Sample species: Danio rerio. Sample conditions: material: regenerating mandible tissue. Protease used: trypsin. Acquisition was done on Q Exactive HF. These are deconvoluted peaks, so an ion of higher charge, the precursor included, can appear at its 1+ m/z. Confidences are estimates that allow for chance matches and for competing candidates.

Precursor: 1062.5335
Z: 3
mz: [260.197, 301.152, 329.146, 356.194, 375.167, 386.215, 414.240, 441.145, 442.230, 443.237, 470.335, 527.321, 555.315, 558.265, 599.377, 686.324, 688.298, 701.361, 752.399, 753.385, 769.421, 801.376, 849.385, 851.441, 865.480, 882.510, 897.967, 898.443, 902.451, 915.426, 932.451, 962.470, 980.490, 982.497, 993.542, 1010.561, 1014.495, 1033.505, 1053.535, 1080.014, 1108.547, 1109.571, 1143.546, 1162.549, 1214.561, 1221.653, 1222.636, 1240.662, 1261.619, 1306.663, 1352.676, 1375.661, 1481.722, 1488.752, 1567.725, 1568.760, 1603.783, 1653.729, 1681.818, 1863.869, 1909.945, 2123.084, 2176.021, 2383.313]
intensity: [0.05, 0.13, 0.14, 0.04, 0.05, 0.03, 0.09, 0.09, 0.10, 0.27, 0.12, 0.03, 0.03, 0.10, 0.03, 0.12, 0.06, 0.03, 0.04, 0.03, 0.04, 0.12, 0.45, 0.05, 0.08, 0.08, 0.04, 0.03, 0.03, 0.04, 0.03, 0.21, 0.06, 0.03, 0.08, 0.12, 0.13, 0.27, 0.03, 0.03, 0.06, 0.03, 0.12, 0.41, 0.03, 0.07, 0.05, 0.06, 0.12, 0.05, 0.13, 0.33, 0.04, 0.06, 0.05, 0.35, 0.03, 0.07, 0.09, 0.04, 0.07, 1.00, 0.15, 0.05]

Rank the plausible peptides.
  NSVILQNLQPDTPYNINVEAIYQDGPGGR (confident)

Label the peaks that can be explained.
y8+ 849.385 | y11+ 1162.549 | y13+ 1375.661 | y10+ 1033.505 | y5+ 443.237 | y9+ 962.470 | y20+ 2176.021 | b3+ 301.152 | y21-H2O++ 1143.546 | b9+ 1010.561 | y12+ 1261.619 | y7+ 686.324 | y6+ 558.265 | b4+ 414.240 | b8+ 882.510 | b8-NH3+ 865.480 | b9-NH3+ 993.542 | y14+ 1488.752 | internal PDTPYN 688.298 | internal PYN 375.167 | b12-NH3+ 1306.663 | b11+ 1222.636 | b7+ 769.421 | b7-NH3+ 752.399 | internal LQN 356.194 | b5+ 527.321 | y20-NH3++ 1080.014 | y4+ 386.215 | internal PYNINV 701.361